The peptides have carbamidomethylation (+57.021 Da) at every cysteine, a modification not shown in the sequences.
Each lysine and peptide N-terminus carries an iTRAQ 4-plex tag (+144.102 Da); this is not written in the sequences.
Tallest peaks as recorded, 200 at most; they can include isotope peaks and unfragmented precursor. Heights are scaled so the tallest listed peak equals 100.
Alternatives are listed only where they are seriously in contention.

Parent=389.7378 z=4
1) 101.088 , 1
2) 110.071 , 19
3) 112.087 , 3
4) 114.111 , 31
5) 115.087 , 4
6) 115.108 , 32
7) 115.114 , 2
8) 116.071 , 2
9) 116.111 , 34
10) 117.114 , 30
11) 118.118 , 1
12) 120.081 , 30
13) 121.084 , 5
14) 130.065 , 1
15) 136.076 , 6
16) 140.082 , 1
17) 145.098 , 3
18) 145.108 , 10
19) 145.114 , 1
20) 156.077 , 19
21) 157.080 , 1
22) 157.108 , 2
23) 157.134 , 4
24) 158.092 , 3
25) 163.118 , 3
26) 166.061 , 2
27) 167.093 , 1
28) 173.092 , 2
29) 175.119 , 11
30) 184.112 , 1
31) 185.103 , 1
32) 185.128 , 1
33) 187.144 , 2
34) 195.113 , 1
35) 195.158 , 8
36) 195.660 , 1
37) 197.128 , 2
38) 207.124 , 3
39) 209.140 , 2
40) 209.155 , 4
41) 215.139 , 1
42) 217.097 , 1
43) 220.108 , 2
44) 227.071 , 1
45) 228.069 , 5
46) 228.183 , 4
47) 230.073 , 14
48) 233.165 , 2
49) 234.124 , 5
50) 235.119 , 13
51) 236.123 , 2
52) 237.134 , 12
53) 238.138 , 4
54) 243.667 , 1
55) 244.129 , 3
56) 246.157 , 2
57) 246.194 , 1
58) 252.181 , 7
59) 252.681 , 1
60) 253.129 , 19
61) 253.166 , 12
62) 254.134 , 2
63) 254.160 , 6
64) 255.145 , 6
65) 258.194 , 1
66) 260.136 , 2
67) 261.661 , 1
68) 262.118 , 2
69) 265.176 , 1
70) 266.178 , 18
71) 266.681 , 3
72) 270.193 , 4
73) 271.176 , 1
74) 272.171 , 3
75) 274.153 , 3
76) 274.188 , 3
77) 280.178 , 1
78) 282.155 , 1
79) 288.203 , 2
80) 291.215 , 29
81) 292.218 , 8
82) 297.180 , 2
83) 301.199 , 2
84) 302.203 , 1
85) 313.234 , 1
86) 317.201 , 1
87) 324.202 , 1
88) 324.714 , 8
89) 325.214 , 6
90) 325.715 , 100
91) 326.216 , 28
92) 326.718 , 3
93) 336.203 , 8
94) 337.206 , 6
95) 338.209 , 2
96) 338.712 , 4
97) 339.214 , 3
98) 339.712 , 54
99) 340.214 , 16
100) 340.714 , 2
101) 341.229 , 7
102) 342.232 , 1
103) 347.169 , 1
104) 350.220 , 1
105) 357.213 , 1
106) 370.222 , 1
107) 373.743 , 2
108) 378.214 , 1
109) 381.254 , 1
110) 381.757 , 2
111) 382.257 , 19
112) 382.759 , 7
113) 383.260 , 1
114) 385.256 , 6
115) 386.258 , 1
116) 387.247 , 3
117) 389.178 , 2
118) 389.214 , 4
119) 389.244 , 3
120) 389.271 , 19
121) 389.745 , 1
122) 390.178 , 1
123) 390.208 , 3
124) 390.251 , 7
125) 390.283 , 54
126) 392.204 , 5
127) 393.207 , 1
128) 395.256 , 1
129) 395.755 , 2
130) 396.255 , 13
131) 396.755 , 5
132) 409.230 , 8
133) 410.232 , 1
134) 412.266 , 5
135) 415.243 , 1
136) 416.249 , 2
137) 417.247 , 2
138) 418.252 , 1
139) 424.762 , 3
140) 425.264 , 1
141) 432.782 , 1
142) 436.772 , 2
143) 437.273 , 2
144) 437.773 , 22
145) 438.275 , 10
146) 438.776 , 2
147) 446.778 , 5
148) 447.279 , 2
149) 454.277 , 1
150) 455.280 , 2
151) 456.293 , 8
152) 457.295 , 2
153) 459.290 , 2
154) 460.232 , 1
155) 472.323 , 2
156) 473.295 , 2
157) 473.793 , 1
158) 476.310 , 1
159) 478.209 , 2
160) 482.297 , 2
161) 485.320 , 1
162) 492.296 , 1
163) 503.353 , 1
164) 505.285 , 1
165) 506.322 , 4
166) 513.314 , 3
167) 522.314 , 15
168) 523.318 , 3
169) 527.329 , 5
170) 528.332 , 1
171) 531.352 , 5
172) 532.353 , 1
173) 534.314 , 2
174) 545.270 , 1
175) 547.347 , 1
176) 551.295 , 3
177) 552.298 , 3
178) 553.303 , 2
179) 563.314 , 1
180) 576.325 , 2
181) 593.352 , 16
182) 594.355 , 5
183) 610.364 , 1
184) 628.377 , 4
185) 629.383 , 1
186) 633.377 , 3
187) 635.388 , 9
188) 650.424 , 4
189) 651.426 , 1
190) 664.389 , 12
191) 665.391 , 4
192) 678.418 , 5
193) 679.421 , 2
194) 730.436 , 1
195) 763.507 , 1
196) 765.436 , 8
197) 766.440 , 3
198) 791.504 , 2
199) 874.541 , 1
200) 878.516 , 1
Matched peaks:
  156.077 y1
  253.129 y2
  409.230 y3
  522.314 y4
  261.661 y4²⁺
  593.352 y5
  297.180 y5²⁺
  664.389 y6
  765.436 y7
  878.516 y8
  209.155 b1²⁺
  531.352 b2
  266.178 b2²⁺
  678.418 b3
  339.712 b3²⁺
  791.504 b4
  396.255 b4²⁺
  446.778 b5²⁺
  482.297 b6²⁺
  235.119 y2-H2O
  392.204 y3-NH3
  505.285 y4-NH3
  576.325 y5-NH3
  387.247 b4-H2O²⁺
  874.541 b5-H2O
  437.773 b5-H2O²⁺
  473.295 b6-H2O²⁺
  503.353 a2
  650.424 a3
  763.507 a4
  145.098 internal TA-CO
  157.134 internal AI-CO
  173.092 internal TA
  185.128 internal AI
  187.144 internal LT-CO
  197.128 internal LT-H2O
  215.139 internal LT
  234.124 internal NF-CO
  244.129 internal TAA
  254.160 internal RP
  262.118 internal NF
  270.193 internal IR
  341.229 internal AIR
  357.213 internal LTAA
  412.266 internal AAIR
  110.071 immonium H
  112.087 immonium R-NH3
  120.081 immonium F
  145.108 tag ion
  114.111 reporter
  115.108 reporter
  115.114 reporter
  116.111 reporter
  117.114 reporter
  118.118 reporter isotope
  121.084 immonium F isotope
  157.080 y1 isotope
  236.123 y2-H2O isotope
  254.134 y2 isotope
  266.681 b2²⁺ isotope
  340.214 b3²⁺ isotope
  340.714 b3²⁺ 2nd isotope
  342.232 internal AIR isotope
  393.207 y3-NH3 isotope
  396.755 b4²⁺ isotope
  410.232 y3 isotope
  438.275 b5-H2O²⁺ isotope
  438.776 b5-H2O²⁺ 2nd isotope
  447.279 b5²⁺ isotope
  473.793 b6-H2O²⁺ isotope
  523.318 y4 isotope
  532.353 b2 isotope
  594.355 y5 isotope
  651.426 a3 isotope
  665.391 y6 isotope
  679.421 b3 isotope
  766.440 y7 isotope
Plausible peptides:
1. KNFLTAAIRPH [0.99]
Modifications: only the fixed ones
Elemental formula: C66[13C]6H118N20[15N]2O16
Calculated monoisotopic mass: 1554.9238 Da
Precursor mass error: -1.1 ppm
Explained intensity: 50%
Bond coverage: 10 of 10
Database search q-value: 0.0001
Taxon: Mus musculus
Peptide ends: one end was not made by the enzyme

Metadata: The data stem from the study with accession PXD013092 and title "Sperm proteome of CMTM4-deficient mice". The specimen is from Mus musculus. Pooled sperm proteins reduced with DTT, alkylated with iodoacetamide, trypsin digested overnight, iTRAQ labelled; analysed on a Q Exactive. Experimental condition: material: sperm; itraq mix: Cmtm4 knockout and wild type. The enzyme used for digestion was trypsin. Spectra from Q Exactive.